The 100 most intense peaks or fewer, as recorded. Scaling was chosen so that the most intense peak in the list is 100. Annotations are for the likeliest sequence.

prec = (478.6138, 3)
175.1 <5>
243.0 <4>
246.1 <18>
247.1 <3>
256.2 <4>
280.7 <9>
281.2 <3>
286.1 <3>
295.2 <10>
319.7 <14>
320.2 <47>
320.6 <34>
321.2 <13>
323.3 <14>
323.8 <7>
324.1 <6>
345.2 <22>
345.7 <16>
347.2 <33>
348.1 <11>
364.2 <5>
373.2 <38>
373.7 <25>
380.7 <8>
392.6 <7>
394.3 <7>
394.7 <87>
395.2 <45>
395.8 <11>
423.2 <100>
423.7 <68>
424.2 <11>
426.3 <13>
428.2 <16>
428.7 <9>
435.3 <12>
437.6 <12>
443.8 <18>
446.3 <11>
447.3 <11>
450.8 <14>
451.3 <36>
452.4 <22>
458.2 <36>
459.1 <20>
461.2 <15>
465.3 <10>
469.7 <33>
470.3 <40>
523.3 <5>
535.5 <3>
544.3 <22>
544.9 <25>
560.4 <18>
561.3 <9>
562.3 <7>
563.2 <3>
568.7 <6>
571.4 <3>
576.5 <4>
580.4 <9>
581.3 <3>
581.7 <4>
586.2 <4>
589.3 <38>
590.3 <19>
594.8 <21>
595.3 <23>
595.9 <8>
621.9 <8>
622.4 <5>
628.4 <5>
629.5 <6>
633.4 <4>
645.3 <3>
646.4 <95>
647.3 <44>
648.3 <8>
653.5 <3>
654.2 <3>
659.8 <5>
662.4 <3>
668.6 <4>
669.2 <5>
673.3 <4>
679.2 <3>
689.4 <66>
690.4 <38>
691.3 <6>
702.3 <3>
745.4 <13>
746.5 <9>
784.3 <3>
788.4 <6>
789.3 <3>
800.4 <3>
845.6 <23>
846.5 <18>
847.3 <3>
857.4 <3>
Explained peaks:
| m/z | ion |
|---|---|
| 175.1 | y1 |
| 246.1 | y2 |
| 295.2 | y5++ |
| 323.8 | y6++ |
| 347.2 | y3 |
| 373.2 | y7++ |
| 394.7 | b5++ |
| 423.2 | b6++ |
| 544.3 | b8++ |
| 560.4 | b3 |
| 561.3 | b3 13C |
| 589.3 | y5 |
| 590.3 | y5 13C |
| 595.3 | b9++ |
| 646.4 | y6 |
| 647.3 | y6 13C |
| 689.4 | b4 |
| 690.4 | b4 13C |
| 745.4 | y7 |
| 788.4 | b5 |
| 789.3 | b5 13C |
| 845.6 | b6 |
ID: (tmtpro)-AAIEVGIETAR, probability 0.99
Formula: C56[13C]7H109N15[15N]2O20
Monoisotopic mass: 1432.8210 Da
Cleavages seen: 7 of 10
Order taken from the database: A1-I3, I7-E8

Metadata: In terms of species, the sample is from Streptomyces formicae. Conditions of this sample: material: whole-cell biomass; medium: SFM agar; time: 5 days growth. Protease used: trypsin. Fragment spectra were generated by CID and measured on Orbitrap Eclipse. MS2 resolution: low (0.5 m/z tolerance).